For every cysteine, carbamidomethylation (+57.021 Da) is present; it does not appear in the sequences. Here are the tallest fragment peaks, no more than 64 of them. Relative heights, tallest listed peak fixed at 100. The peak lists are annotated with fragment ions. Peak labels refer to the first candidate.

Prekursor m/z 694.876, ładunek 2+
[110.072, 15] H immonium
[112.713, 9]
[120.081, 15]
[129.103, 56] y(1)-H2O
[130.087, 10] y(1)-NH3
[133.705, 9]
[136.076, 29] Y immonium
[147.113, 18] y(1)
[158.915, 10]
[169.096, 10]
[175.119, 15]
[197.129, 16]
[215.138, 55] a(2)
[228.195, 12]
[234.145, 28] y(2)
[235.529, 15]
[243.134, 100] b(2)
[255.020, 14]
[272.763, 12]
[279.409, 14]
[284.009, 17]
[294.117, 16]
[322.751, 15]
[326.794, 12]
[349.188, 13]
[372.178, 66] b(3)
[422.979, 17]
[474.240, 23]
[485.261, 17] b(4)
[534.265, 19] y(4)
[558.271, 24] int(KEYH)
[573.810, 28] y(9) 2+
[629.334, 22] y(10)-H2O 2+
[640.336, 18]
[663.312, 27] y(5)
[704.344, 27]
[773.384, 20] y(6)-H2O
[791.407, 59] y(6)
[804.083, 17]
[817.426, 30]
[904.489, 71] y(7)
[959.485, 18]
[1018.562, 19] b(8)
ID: LEELLKEYHSK, probability 99%
Chemical formula: C63H101N15O20 | Bonds covered: 9 of 10 | Protein match: Tumor necrosis factor receptor superfamily member 19L (RELT, Q969Z4) | Location: 241-251 | Organism: Homo sapiens

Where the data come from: The sample derives from Homo sapiens. Which fragmentation method? HCD.